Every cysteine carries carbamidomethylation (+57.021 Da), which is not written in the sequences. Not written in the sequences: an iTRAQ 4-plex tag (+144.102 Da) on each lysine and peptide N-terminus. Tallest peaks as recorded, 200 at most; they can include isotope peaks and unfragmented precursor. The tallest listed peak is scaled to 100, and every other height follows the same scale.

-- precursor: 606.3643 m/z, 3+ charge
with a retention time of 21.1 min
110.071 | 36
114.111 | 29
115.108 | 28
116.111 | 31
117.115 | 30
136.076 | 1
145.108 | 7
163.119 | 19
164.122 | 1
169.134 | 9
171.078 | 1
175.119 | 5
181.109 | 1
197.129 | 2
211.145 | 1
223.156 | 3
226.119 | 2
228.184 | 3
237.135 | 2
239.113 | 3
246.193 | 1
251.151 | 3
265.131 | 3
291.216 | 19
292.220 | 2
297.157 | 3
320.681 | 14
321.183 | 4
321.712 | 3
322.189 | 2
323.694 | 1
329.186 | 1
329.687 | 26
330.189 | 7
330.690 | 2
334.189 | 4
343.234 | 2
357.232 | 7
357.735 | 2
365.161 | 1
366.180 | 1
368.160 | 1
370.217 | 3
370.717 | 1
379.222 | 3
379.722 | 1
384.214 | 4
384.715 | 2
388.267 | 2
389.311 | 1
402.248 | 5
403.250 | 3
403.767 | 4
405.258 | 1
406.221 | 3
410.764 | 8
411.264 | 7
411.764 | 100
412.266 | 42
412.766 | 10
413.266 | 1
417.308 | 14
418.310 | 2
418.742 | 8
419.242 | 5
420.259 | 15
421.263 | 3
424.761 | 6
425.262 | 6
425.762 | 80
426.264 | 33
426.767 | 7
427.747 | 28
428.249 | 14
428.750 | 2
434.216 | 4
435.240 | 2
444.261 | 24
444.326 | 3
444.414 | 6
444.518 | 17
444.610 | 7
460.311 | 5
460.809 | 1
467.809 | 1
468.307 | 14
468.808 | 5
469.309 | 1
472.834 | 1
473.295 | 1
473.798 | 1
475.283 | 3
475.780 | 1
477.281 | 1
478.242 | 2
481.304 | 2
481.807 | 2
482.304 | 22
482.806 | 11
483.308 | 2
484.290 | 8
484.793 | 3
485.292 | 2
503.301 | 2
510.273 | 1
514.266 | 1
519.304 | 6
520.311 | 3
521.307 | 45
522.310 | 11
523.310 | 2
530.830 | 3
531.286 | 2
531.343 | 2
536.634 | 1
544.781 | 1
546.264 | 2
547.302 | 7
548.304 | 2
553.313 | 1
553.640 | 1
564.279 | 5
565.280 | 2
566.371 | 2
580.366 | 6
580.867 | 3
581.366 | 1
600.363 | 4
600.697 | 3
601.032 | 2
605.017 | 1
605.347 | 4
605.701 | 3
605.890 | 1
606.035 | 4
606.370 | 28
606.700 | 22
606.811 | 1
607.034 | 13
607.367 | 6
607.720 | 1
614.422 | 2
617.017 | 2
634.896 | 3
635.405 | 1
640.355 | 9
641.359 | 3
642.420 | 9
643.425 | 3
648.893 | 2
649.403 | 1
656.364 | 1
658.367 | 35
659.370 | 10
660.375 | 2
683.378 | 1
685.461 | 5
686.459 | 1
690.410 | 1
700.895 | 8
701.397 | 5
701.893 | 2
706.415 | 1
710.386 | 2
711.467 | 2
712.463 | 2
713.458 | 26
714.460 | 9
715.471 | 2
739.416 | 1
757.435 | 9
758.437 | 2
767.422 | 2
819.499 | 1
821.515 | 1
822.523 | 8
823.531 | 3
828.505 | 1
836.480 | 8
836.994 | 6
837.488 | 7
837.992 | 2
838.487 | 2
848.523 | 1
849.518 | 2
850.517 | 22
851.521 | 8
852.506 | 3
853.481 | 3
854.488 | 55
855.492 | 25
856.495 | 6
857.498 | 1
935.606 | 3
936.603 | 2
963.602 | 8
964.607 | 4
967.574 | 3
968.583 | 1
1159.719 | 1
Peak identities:
291.216	y1
420.259	y2
521.307	y3
658.367	y4
329.687	y4++
757.435	y5
379.222	y5++
854.488	y6
427.747	y6++
967.574	y7
484.290	y7++
700.895	y11++
417.308	b1
642.420	b3
321.712	b3++
713.458	b4
357.232	b4++
850.517	b5
425.762	b5++
963.602	b6
482.304	b6++
530.830	b7++
1159.719	b8
580.366	b8++
648.893	b9++
402.248	y2-H2O
503.301	y3-H2O
640.355	y4-H2O
320.681	y4-H2O++
370.217	y5-H2O++
836.480	y6-H2O
418.742	y6-H2O++
475.283	y7-H2O++
473.295	b6-H2O++
690.410	b10-H2O++
389.311	a1
614.422	a3
685.461	a4
822.523	a5
935.606	a6
600.363	prec-H2O+++
606.370	prec+++
169.134	internal PV-CO
197.129	internal PV
211.145	internal LP
223.156	internal HL-CO
226.119	internal PQ
237.135	internal VH
239.113	internal HT
251.151	internal HL
297.157	internal PQA
322.189	internal AHL
334.189	internal PVH
368.160	internal HTE
419.242	internal AHLP
434.216	internal PQAH
435.240	internal PVHT
547.302	internal PQAHL
564.279	internal PVHTE
110.071	H immonium
145.108	intact tag
114.111	tag reporter
115.108	tag reporter
116.111	tag reporter
117.115	tag reporter
292.220	y1 13C
321.183	y4-H2O++ 13C
330.189	y4++ 13C
330.690	y4++ 13C2
357.735	b4++ 13C
370.717	y5-H2O++ 13C
379.722	y5++ 13C
418.310	b1 13C
421.263	y2 13C
426.264	b5++ 13C
426.767	b5++ 13C2
428.249	y6++ 13C
428.750	y6++ 13C2
473.798	b6-H2O++ 13C
482.806	b6++ 13C
483.308	b6++ 13C2
484.793	y7++ 13C
485.292	y7++ 13C2
522.310	y3 13C
523.310	y3 13C2
548.304	internal PQAHL 13C
565.280	internal PVHTE 13C
580.867	b8++ 13C
581.366	b8++ 13C2
600.697	prec-H2O+++ 13C
601.032	prec-H2O+++ 13C2
606.700	prec+++ 13C
607.034	prec+++ 13C2
607.367	prec+++ 13C3
641.359	y4-H2O 13C
643.425	b3 13C
659.370	y4 13C
660.375	y4 13C2
686.459	a4 13C
701.397	y11++ 13C
701.893	y11++ 13C2
714.460	b4 13C
758.437	y5 13C
823.531	a5 13C
837.488	y6-H2O 13C
838.487	y6-H2O 13C2
851.521	b5 13C
855.492	y6 13C
856.495	y6 13C2
857.498	y6 13C3
936.603	a6 13C
964.607	b6 13C
968.583	y7 13C
Sequence: KPQAHLPVHTEK
ID confidence: 0.99
Matched intensity: 72%; Cleavages seen: 10 of 11; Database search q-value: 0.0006; From protein: Trafficking protein particle complex subunit 8 (TRAPPC8, Q9Y2L5); Position in protein: 1209-1220; Species: Homo sapiens; Precursor neutral mass: 1816.071 Da

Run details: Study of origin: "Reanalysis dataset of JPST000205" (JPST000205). The specimen is from Homo sapiens. Quantitative proteomics comparing a metastatic clone of the colorectal cancer cell line HCT116 with its non-metastatic parent clone. Samples were iTRAQ 4-plex labelled (metastatic: 116/117. Proteolysis was carried out with trypsin. Spectra from LTQ Orbitrap Velos.